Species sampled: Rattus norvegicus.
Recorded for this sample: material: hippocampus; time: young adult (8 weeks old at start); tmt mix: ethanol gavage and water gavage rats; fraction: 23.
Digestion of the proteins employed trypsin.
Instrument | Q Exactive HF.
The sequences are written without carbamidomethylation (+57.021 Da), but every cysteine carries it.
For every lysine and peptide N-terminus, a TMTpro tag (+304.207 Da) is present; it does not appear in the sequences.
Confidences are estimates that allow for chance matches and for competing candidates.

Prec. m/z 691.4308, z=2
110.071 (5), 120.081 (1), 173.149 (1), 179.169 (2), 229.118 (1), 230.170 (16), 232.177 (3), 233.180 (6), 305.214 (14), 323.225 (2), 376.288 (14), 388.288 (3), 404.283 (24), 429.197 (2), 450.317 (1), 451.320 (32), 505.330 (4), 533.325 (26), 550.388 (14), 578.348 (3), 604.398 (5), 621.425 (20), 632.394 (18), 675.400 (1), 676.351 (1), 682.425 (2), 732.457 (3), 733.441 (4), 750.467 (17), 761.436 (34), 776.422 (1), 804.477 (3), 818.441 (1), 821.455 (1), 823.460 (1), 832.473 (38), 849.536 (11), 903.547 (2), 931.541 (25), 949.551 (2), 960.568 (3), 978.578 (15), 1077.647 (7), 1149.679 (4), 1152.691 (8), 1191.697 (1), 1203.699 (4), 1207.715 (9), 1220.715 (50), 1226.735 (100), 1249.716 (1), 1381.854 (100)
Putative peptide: VEVEAVK
Confidence: high
Not ruled out: none
Precursor mass error: -0.2 ppm
Cleavages seen: 6 of 6
Species: Rattus norvegicus
Neutral mass: 1380.847 Da
Order not shown by the fragments: none
Assignments:
* 1381.85 = precursor
* 832.47 = b5
* 761.44 = b4
* 451.32 = y1
* 533.33 = b2
* 931.54 = b6
* 404.28 = b1
* 621.43 = y3
* 632.39 = b3
* 750.47 = y4
* 978.58 = y6
* 550.39 = y2
* 376.29 = a1
* 305.21 = tag ion
* 849.54 = y5
* 604.40 = a3
* 733.44 = y4-NH3
* 505.33 = a2
* 960.57 = y6-H2O
* 732.46 = y4-H2O
* 804.48 = a5
* 903.55 = a6
* 429.20 = int EVEA
* 682.43 = precursor-H2O++
* 229.12 = int EV